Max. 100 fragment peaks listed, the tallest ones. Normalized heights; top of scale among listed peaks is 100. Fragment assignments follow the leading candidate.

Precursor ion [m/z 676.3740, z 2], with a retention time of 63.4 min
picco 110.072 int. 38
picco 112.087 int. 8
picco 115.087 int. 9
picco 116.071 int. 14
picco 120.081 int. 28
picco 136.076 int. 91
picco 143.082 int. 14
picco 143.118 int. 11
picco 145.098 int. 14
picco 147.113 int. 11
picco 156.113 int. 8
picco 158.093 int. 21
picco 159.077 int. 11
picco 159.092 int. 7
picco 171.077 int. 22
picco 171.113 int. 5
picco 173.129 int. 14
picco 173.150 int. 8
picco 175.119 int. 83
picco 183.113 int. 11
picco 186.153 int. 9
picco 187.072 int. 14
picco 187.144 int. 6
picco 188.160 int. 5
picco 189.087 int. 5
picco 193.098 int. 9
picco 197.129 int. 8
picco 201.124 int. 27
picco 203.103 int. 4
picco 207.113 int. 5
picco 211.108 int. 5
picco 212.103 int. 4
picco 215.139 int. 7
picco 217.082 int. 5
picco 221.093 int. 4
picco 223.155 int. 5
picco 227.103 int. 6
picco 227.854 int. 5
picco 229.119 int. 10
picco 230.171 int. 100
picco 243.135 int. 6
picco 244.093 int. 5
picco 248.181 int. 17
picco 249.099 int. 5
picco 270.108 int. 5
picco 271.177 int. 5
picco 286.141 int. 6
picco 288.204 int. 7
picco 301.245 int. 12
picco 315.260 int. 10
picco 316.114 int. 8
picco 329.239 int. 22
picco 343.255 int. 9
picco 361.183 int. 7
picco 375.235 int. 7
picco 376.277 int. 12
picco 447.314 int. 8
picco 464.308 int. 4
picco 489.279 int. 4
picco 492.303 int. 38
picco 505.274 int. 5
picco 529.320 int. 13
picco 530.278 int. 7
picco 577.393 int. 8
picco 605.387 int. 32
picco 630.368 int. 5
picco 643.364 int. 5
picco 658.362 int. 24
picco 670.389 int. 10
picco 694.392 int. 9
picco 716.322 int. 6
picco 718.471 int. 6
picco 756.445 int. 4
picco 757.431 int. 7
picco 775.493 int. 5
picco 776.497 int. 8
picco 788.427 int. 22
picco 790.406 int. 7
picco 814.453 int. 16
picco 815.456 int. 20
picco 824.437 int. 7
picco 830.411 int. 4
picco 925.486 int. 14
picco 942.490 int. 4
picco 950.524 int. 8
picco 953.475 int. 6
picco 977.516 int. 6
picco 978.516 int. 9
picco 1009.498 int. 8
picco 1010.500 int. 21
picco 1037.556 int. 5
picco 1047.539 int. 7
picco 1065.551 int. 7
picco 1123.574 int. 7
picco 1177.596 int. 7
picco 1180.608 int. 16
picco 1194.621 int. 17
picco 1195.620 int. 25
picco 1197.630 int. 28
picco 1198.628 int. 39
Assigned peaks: y1 (175.119); y2 (288.204); y3 (375.235); y6 (694.392); y9 (1009.498); b1 (343.255); b3 (529.320); b4 (658.362); b5 (757.431); b6 (814.453); b7 (977.516); y1-NH3 (158.093); y2-NH3 (271.177); a1 (315.260); a4 (630.368); internal EVG (286.141); internal GEE (316.114); immonium R-NH3 (112.087); immonium Y (136.076); intact tag (230.171)
Assignment: [+229.1629]-LGEEVGYSIR
Conf.: 0.99
Modified residues: a TMT 6/10/11-plex tag on the N-terminus
Error: -0.9 ppm
Bonds covered: 8 of 9
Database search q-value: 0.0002
Protein: ATP-dependent RNA helicase DHX15 homolog (Dhx15, Q7K3M5)
Order not shown by the fragments: G2-E3

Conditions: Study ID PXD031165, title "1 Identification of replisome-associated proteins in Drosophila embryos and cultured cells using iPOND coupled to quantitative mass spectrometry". The sample was taken from Drosophila melanogaster. Sample details: extract: iPOND streptavidin pull-down of EdU-labelled nascent chromatin; multiplexed conditions: EdU pulse and thymidine chase replicates. Enzyme used for proteolysis: trypsin. Fragmentation = HCD.